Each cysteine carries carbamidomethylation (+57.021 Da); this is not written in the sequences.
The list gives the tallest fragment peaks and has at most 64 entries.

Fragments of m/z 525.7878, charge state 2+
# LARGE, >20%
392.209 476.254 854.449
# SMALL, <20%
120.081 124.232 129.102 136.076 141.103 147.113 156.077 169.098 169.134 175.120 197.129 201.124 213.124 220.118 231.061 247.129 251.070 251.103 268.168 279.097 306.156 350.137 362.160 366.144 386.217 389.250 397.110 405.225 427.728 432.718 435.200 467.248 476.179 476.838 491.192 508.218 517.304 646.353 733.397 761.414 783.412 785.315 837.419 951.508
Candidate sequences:
1. VPAHEQITR: very strong, 99%
Mods: none
Formula: C45H75N15O14
Monoisotopic mass: 1049.5618 Da
Mass error: -0.7 ppm
Bonds covered: 7 of 8
Protein: Formate dehydrogenase (AO090701000046, Q2U9F8)
Location: 135-143
Precursor neutral mass: 1049.561 Da
Residues whose order the peaks leave open: I7-T8
Peak annotations: y1+ at 175.120; y3+ at 389.250; y4+ at 517.304; y5+ at 646.353; y6+ at 783.412; y6++ at 392.209; y7+ at 854.449; y7++ at 427.728; y8+ at 951.508; y8++ at 476.254; b2+ at 197.129; b3+ at 268.168; b4+ at 405.225; y7-NH3+ at 837.419; y8-H2O++ at 467.248; a2+ at 169.134; int(PA-CO) at 141.103; int(PA) at 169.098; int(PAH) at 306.156; int(PAHE) at 435.200

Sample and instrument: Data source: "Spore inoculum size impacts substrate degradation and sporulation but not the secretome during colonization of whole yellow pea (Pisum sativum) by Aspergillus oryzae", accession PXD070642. The study's record names Lathyrus oleraceus and Aspergillus oryzae RIB40. The study asks how spore inoculum size affects solid-state fermentation of whole yellow pea by Aspergillus oryzae, grown for 7 days. Aqueous extracts of colonized peas from different inoculum sizes were compared by secretome proteomics, alongside enzyme assays, colonization, biomass loss and sporulation. Experimental condition: material: aqueous extract of colonized pea; time: 7 days; medium: whole yellow pea (solid-state fermentation). Proteolytic enzyme: trypsin. What were the spectra measured on? Orbitrap Exploris 480.